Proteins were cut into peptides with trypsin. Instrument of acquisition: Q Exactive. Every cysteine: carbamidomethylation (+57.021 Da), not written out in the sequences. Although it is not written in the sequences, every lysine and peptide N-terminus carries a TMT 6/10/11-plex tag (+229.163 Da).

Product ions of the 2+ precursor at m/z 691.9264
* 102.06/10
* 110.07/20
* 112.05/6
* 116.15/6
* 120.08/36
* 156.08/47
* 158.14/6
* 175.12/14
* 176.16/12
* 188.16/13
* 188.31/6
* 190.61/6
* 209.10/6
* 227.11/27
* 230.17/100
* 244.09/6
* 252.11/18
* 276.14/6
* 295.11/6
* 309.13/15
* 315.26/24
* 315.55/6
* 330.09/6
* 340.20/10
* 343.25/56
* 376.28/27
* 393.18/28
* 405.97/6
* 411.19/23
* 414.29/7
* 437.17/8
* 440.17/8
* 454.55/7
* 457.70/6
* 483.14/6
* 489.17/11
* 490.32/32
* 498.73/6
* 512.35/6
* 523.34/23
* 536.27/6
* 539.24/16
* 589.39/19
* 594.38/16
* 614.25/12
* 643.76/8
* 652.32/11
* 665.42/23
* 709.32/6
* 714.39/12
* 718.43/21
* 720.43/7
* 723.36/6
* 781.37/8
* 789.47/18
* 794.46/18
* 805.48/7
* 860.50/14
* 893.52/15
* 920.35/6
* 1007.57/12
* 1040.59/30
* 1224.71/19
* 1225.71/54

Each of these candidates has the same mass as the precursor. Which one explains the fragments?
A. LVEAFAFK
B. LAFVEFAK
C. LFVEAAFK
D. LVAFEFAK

Choice C (LFVEAAFK). Matches among the b and y ions: 8 for A, 7 for B, 14 for C and 6 for D.

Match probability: 99%
Labelled peaks: whole tag = 230.17, b1 = 343.25, imm(F) = 120.08, b2 = 490.32, y7 = 1040.59, y1 = 376.28, a1 = 315.26, y2 = 523.34, y4 = 665.42, b4 = 718.43, b3 = 589.39, b5 = 789.47, y5 = 794.46, y3 = 594.38, y6 = 893.52, b6 = 860.50, b7 = 1007.57, imm(E) = 102.06